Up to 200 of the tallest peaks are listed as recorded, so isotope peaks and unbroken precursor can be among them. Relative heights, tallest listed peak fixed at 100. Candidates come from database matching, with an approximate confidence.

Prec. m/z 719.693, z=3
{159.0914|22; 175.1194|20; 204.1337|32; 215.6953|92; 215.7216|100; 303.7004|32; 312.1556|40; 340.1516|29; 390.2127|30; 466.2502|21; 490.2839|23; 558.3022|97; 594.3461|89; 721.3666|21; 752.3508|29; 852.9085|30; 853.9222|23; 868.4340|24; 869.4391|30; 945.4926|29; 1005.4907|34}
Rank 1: [-17.0265]-QDILDEIDKVHFYPAWGK
Probability correct: 90%
Could also be: n/a
PTMs: cyclisation to pyroglutamate on the N-terminus; Chemical formula: C102H145N23O29; Intensity explained: 39%; Bonds covered: 7 of 17; Protein: Isoleucine--tRNA ligase (ileS, Q8DVD3); Protein's organism: Streptococcus mutans; Measured neutral mass: 2156.057 Da; Order not fixed by the main ion series: Q1-I3, L4-V10, P14-A15, G17-K18
Labelled peaks:
m/z 159.0914: imm(W)
m/z 204.1337: y2
m/z 312.1556: a3
m/z 340.1516: b3
m/z 390.2127: y3
m/z 558.3022: y5
m/z 721.3666: y6
m/z 868.4340: y7
m/z 1005.4907: y8

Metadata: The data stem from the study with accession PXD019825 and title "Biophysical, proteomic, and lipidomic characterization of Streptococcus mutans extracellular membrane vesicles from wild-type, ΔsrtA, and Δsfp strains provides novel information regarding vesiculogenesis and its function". Taxon: Streptococcus mutans serotype C. Sample details: material: cytoplasmic membrane; medium: Terleckyj defined medium; genotype: sfp deletion. The proteins underwent trypsin digestion. Data were collected on Q Exactive HF.